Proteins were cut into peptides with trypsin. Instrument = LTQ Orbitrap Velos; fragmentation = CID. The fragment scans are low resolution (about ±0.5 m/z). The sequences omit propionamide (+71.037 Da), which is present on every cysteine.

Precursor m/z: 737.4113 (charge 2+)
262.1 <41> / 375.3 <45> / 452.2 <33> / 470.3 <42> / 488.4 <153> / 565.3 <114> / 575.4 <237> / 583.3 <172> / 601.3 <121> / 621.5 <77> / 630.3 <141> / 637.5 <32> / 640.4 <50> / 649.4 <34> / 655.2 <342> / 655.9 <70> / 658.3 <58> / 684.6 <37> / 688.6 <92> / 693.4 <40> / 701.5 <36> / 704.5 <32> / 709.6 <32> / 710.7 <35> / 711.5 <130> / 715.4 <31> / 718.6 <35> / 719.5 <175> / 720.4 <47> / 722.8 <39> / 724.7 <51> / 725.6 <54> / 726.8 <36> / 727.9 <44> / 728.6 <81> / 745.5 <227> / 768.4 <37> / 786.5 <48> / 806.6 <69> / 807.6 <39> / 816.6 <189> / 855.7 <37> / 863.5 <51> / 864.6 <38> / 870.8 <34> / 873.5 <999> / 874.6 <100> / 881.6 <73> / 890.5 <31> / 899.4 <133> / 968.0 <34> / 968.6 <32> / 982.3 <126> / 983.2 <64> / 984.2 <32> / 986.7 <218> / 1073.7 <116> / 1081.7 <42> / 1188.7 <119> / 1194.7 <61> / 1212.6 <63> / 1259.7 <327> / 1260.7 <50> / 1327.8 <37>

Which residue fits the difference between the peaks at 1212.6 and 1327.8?
Measured gap 115.2 versus residue mass 115.0: a match to aspartate (D).

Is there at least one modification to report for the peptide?
No, nothing to report.

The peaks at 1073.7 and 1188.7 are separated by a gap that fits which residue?
Gap of 115.0 observed, consistent with residue mass 115.0 for aspartate (D).

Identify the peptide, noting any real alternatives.
TIADSIGAGLSLIDK (99%)

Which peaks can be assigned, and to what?
873.5 is y9; 1259.7 is y13; 575.4 is y5; 745.5 is y7; 986.7 is y10; 816.6 is y8; 583.3 is b6-H2O; 488.4 is y4 or b5; 899.4 is b10; 711.5 is b8-H2O; 601.3 is b6; 1188.7 is y12; 1073.7 is y11; 874.6 is y9 isotope; 688.6 is y6; 728.6 is precursor-H2O++; 881.6 is b10-H2O; 1212.6 is b13; 1194.7 is b13-H2O; 658.3 is b7; 1260.7 is y13 isotope; 640.4 is b7-H2O; 786.5 is b9; 375.3 is y3; 1081.7 is b12-H2O; 262.1 is y2; 1327.8 is b14; 768.4 is b9-H2O; 855.7 is y9-H2O; 701.5 is a8

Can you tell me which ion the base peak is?
That peak, m/z 873.5, is y9: the last 9 residues (GAGLSLIDK), charge 1+.